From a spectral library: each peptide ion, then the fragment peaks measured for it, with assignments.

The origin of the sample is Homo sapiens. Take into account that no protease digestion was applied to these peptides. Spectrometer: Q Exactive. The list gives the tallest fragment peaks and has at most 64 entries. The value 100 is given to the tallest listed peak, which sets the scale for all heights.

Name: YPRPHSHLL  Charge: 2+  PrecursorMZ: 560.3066
183.149 9
211.144 9
225.099 2
229.155 10
235.119 2
245.186 5 y2
251.150 2
257.196 3
342.239 8
382.246 4 y3
417.222 4 b3
428.751 2
437.256 4
437.758 9
479.802 2
480.303 9
485.294 3
485.761 2 b8-H2O++
486.261 3
493.801 3
494.301 17
503.307 3
503.760 7
504.275 2
528.291 2
550.841 5
552.310 3
623.344 2 a5
639.396 3
651.336 13 b5
665.386 5
703.391 2 y6
710.373 2 a6
712.363 2 internal-PRPHSH
720.356 7 b6-H2O
738.366 14 b6
759.440 2
761.438 7
776.451 14
777.455 36
779.420 3
825.452 3
829.423 16
845.416 2
847.432 53 a7
849.532 3
850.532 10
857.427 21 b7-H2O
860.502 4
860.533 3
864.504 10
875.427 63 b7
892.502 15
894.482 2
942.498 4
956.542 7 y8
960.504 22
980.630 2
981.626 13
988.530 33 b8
991.533 12
1031.572 8
1101.626 10
1119.639 100
Conf.: 99%

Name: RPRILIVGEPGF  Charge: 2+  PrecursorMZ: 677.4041
320.160 4 y3
905.605 2 b8
1006.652 1 a9
1017.620 4 b9-NH3
1034.649 13 b9
1100.649 1 y10
1131.698 1 b10
1188.717 2 b11
1197.696 1 y11
1206.733 5
1294.751 1
1335.780 5
1353.800 100 precursor
Conf.: 99%

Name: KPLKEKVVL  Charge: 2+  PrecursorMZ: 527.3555
129.102 4
132.102 2 y1
166.053 2
183.149 1
185.092 1
219.134 1
223.109 1
223.156 1
226.155 1 b2
231.171 3 y2
251.102 1
251.151 3
254.160 4
271.188 2
397.763 1
404.703 1
412.277 2 b7++
438.215 2
438.714 3
447.808 2
453.298 2 b8-NH3++
461.295 2
467.587 3
467.893 1
479.262 3
482.236 2
488.919 2
489.246 2
504.949 2
505.281 18
505.614 7
517.802 2
518.297 5
518.834 7
519.346 2
519.823 2
520.603 2
520.938 1
521.273 2
596.378 2 b5
603.385 1
677.437 1
680.352 1
695.443 2
697.463 2 y6-H2O
704.415 2
705.332 2
727.891 2
733.347 1
779.371 3
794.509 7
805.524 2 b7-H2O
809.418 2
823.540 5 b7
828.545 2
843.359 4
915.441 1
922.617 10 b8
924.572 2
925.604 12 y8
940.411 14
954.617 13
1053.706 100 precursor
Conf.: 98%

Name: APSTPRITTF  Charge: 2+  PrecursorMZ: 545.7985
120.074 4
132.102 2
141.102 18 a2
157.097 3 internal-PS-CO
166.086 12 y1
167.080 2 internal-PS-H2O
169.097 14 b2
183.149 2
185.092 6 internal-PS
238.118 2 b3-H2O
256.129 2 b3
267.133 8 y2
268.129 4 internal-PST-H2O
286.139 2 internal-PST
321.155 2
339.165 4 b4-H2O
423.193 3
479.736 3
480.231 4
488.249 2
488.745 5
501.275 2 y9-H2O++
551.327 2
569.338 2 internal-PRITT
626.366 2
637.364 2 y5
652.378 4 internal-PSTPRI
667.386 3
690.367 4
695.408 2
718.369 5
734.419 64 y6
739.406 2
753.429 2
757.420 3
780.449 2
791.443 4
796.468 2 a8
817.453 8 y7-H2O
818.438 2 y7-NH3
824.466 6 b8
835.467 27 y7
836.458 3
846.426 5
854.473 7
878.455 4
879.430 5
886.480 7
897.510 2
904.487 7 y8-H2O
907.502 2 b9-H2O
922.500 100 y8
926.502 2
932.480 5
959.461 3
961.455 5
976.483 3
983.529 6
1019.551 52 y9
1036.559 3
1072.565 2
1089.583 13
1179.575 3
1280.616 4
Conf.: 99%